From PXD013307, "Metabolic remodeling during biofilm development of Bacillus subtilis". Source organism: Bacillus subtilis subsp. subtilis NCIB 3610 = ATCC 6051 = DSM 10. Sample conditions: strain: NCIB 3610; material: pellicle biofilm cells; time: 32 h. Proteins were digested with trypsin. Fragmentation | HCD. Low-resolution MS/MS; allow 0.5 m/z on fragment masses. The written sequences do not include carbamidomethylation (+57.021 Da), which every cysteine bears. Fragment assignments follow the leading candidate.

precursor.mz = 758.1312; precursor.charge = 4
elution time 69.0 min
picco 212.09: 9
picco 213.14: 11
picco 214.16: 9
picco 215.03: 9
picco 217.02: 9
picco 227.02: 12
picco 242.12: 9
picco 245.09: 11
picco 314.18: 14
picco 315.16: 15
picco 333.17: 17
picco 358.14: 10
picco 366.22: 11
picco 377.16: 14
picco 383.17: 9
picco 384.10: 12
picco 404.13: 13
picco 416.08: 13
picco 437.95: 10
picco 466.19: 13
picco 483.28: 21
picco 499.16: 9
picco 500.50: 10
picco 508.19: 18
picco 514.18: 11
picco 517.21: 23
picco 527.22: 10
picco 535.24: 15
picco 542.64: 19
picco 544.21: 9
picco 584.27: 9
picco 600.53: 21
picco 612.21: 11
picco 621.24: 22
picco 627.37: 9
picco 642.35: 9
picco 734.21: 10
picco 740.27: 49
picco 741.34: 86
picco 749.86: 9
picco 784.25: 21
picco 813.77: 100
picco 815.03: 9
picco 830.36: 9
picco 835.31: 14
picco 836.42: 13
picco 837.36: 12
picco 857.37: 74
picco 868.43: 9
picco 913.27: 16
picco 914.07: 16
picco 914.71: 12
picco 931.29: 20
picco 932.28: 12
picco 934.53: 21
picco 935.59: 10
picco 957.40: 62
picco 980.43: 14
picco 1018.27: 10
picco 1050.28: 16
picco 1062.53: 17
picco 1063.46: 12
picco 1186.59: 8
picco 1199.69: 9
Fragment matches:
y3 377.16
y4 508.19
y5 621.24
y6 734.21
y7 835.31
y8 934.53
y9 1062.53
y10 1199.69
y14^2+ 813.77
y15^2+ 857.37
y17^2+ 957.40
y18^2+ 1050.28
b2 212.09
b4 384.10
b5 483.28
b7 784.25
b8 931.29
b4-H2O 366.22
b10-H2O 1186.59
b5-NH3 or b8^2+ 466.19
b8 isotope 932.28
y8 isotope 935.59
y9 isotope 1063.46
Peptide matches:
1) NPTAVWDFWSLSPESLHQVTILMSDR (confident)
Modified residues: none
Molecular formula: C137H205N35O41S
Monoisotopic mass: 3028.4753 Da
Error: +6.7 ppm
Share of listed intensity explained: 47%
Backbone bonds with an ion: 16 of 25
Protein's organism: Bacillus subtilis
Observed mass: 3028.496 Da